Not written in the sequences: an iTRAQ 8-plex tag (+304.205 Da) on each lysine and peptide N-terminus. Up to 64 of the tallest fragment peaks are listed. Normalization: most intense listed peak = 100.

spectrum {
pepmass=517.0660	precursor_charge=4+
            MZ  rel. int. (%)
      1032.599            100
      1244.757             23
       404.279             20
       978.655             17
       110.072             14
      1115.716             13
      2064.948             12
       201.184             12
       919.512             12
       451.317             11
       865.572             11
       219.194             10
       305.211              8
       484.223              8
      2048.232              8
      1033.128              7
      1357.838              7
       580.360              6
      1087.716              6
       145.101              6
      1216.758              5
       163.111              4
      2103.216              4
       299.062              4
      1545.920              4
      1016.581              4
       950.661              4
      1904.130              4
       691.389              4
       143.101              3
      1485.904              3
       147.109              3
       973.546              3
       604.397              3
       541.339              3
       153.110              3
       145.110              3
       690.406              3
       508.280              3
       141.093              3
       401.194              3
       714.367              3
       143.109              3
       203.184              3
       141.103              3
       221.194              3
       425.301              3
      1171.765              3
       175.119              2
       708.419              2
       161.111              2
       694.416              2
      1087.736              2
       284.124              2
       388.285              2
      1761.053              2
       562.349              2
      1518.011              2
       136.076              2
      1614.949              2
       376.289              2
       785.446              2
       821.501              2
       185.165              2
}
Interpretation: QKLHELQEK
Confidence: 0.99
PTMs: only the fixed ones; Monoisotopic mass: 2064.2460 Da; Error: -5.3 ppm; Source protein: Apolipoprotein A-I (APOA1, P02647); Location: 156-164; Organism: Homo sapiens; Order taken from the database: Q1-K2
Labelled peaks: y1 +K (451.317); y2 +E (580.360); y3 +Q (708.419); y4 +L (821.501); b2 +QK (865.572); b3 +L (978.655); b4 +H (1115.716); b5 +E (1244.757); b6 +L (1357.838); b7 +Q (1485.904); b8 +E (1614.949); y2-H2O (562.349); y3-H2O (690.406); y3-NH3 (691.389); a3 (950.661); a4 (1087.716); a5 (1216.758); precursor^2 (1033.128); imm(H) (110.072); whole tag (305.211)

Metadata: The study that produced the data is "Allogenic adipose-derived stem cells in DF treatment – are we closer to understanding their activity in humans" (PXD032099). The sample was obtained from Homo sapiens. Experimental condition: material: wound scraping; clinical group: neuropathic diabetic foot ulcer. Proteolysis was carried out with trypsin. Note that the instrument was Q Exactive. Charge deconvolution was applied to those fragments whose charge was readable.